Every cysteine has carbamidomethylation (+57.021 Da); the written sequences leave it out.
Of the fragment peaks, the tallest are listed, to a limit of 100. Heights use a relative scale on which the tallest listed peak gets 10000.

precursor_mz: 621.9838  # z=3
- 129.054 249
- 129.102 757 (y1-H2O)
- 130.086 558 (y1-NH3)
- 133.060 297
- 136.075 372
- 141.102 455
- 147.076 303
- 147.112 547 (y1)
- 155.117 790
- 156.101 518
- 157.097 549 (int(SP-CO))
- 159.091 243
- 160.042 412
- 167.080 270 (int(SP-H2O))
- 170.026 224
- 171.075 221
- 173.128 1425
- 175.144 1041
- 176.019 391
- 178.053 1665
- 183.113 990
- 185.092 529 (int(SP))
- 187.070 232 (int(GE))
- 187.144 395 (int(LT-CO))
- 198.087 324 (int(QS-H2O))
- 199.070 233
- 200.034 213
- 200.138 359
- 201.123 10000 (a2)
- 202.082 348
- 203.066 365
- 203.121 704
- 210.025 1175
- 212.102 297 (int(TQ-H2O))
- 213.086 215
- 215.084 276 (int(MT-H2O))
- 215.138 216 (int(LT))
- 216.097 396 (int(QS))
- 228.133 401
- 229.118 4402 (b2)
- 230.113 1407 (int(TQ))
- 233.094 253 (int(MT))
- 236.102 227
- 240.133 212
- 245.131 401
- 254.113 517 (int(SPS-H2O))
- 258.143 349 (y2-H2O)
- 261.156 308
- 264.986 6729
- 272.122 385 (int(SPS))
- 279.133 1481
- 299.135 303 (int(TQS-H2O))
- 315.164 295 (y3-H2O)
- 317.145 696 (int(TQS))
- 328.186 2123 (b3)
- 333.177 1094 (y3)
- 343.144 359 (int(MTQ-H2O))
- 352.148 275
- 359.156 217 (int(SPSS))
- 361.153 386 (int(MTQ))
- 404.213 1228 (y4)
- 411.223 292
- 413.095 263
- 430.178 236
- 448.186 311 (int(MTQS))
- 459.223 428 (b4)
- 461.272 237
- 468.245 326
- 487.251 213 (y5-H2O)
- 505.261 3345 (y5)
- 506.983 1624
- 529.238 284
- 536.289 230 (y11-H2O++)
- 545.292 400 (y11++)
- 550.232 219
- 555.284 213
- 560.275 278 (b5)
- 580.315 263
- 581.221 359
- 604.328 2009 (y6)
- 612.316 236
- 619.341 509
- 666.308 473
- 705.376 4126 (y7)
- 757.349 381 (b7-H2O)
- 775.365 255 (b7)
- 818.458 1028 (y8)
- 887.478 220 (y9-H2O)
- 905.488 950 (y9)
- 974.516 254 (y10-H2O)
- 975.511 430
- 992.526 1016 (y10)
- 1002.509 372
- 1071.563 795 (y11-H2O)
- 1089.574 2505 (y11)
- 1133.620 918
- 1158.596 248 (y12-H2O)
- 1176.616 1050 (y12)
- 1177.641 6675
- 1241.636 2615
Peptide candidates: {"DIVMTQSPSSLTVTAGEK": 0.99}
Formula: C78H134N20O30S
Theoretical neutral mass: 1862.9295 Da
Mass error: +0.0 ppm
Matched intensity: 55%
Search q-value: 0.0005
Protein match: Immunoglobulin kappa variable 8-19 (Igkv8-19, A0A0G2JFN8)
Position in protein: 21-38
Organism: Mus musculus
Stretches of unproven order: D1-I2, G16-E17

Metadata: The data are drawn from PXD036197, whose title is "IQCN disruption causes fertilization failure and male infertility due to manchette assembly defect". The sample was prepared from Mus musculus. Recorded for this sample: strain: C57BL/6J; material: testis; time: 8 weeks of age; extract: calmodulin immunoprecipitation eluate. The proteins were cleaved with trypsin. Run on Q Exactive HF. The peak lists were processed by MaxQuant, which moves fragments of known charge to their 1+ m/z.